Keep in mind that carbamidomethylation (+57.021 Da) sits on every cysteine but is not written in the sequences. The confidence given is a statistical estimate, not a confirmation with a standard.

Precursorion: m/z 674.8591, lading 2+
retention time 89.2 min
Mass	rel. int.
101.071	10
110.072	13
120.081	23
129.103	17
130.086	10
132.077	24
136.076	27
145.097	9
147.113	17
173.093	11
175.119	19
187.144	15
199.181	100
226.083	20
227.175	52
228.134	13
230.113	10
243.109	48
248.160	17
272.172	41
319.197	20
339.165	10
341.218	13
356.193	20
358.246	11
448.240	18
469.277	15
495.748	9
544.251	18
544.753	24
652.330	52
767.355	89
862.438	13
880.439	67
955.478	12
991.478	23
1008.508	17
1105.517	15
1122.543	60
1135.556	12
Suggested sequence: LLNQLDGFEATK
Confidence in the match: 99%
PTMs: none | Elemental formula: C60H97N15O20 | Calculated mass: 1347.7034 Da | Backbone bonds with an ion: 9 of 11 | Protein's organism: Homo sapiens | Order not fixed by the main ion series: G7-F8
Fragment ions:
  101.071 imm Q
  120.081 imm F
  129.103 y1-H2O
  130.086 y1-NH3
  145.097 internal-AT-CO
  147.113 y1
  173.093 internal-AT
  199.181 a2
  227.175 b2
  228.134 internal-LN
  243.109 internal-NQ
  248.160 y2
  319.197 y3
  341.218 b3
  356.193 internal-LNQ
  448.240 y4
  469.277 b4
  495.748 y9-H2O++
  652.330 y6
  767.355 y7
  862.438 y8-H2O
  880.439 y8
  991.478 y9-NH3
  1008.508 y9
  1105.517 y10-NH3
  1122.543 y10

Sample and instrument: Sample species: Homo sapiens. The sample: method: Q Exactive, LC-MS/MS. Fragmentation: HCD.